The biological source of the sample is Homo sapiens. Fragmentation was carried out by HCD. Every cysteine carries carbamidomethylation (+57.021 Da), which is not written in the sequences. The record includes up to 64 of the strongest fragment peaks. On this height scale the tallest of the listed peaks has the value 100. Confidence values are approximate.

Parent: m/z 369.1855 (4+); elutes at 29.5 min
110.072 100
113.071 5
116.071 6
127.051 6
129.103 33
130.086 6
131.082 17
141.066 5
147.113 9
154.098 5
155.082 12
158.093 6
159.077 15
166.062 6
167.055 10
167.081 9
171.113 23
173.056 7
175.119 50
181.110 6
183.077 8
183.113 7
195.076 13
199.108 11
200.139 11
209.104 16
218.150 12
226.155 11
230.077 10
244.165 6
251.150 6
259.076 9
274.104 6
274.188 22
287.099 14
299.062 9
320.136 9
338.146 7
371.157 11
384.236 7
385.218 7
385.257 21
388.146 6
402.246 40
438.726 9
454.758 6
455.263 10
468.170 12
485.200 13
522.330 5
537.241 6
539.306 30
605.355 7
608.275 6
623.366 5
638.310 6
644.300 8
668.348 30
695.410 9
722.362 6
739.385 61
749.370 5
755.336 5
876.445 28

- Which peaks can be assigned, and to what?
  175.119: y1 +R | 274.188: y2 +V | 402.246: y3 +Q | 539.306: y4 +H | 668.348: y5 +E | 739.385: y6 +A | 876.445: y7 +H | 438.726: y7 2+ | 638.310: y11 2+ | 199.108: b2 +PT | 371.157: b4 +GD | 485.200: b5 +N | 158.093: y1-NH3 | 384.236: y3-H2O | 385.218: y3-NH3 | 722.362: y6-NH3 | 468.170: b5-NH3 | 171.113: a2 | 131.082: internal-TG-CO | 141.066: internal-TG-H2O | 159.077: internal-TG | 173.056: internal-GD | 181.110: internal-HA-CO | 209.104: internal-HA | 230.077: internal-DN | 251.150: internal-IH | 274.104: internal-TGD | 287.099: internal-GDN | 320.136: internal-HAE-H2O | 338.146: internal-HAE | 388.146: internal-TGDN | 110.072: H immonium

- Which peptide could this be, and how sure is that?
  PTGDNIHAEHQVR
Confidence: 99%